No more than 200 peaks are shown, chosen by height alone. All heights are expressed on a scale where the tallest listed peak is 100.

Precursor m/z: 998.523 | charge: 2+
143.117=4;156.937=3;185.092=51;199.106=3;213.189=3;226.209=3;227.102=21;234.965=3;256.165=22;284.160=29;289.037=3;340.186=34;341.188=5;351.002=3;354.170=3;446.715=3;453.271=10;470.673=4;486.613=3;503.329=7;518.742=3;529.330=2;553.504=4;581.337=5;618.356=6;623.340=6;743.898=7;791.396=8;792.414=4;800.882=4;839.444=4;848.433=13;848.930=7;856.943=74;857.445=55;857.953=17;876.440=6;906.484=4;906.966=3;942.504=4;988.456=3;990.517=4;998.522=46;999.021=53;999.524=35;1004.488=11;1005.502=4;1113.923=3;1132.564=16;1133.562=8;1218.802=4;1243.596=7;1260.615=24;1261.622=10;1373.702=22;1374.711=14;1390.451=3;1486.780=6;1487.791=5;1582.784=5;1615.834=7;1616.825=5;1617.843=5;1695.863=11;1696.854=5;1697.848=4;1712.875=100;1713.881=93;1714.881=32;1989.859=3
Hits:
  [Acetyl]-AAVPELLQQQEEDRSKL [0.99]
Mods: acetylation on the N-terminus | Elemental formula: C85H142N24O31 | Calculated mass: 1995.0273 Da | Intensity explained: 89% | Cleavages seen: 11 of 16 | Source protein: Sorting nexin-5 (SNX5, Q9Y5X3) | Position in protein: 2-18 | Species: Homo sapiens | Neutral mass: 1995.031 Da | Residues whose order the peaks leave open: A1-A2, R14-L17
Marked peaks: 185.092: b2, 199.106: internal-PE-CO, 227.102: internal-PE, 256.165: a3, 284.160: b3, 340.186: internal-PEL, 341.188: internal-PEL 13C, 453.271: internal-PELL, 503.329: y4, 618.356: y5, 623.340: b6, 743.898: y12²⁺, 848.433: y14-NH3²⁺, 848.930: y14-NH3²⁺ 13C, 856.943: y14²⁺, 857.445: y14²⁺ 13C, 857.953: y14²⁺ 13C2, 876.440: y7, 906.484: y15²⁺, 998.522: p²⁺, 999.021: p²⁺ 13C, 999.524: p²⁺ 13C2, 1004.488: y8, 1132.564: y9, 1133.562: y9 13C, 1243.596: y10-NH3, 1260.615: y10, 1261.622: y10 13C, 1373.702: y11, 1374.711: y11 13C, 1486.780: y12, 1487.791: y12 13C, 1615.834: y13, 1616.825: y13 13C, 1695.863: y14-NH3, 1696.854: y14-NH3 13C, 1697.848: y14-NH3 13C2, 1712.875: y14, 1713.881: y14 13C, 1714.881: y14 13C2

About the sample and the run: This sample is of Homo sapiens origin. Fragmentation by HCD.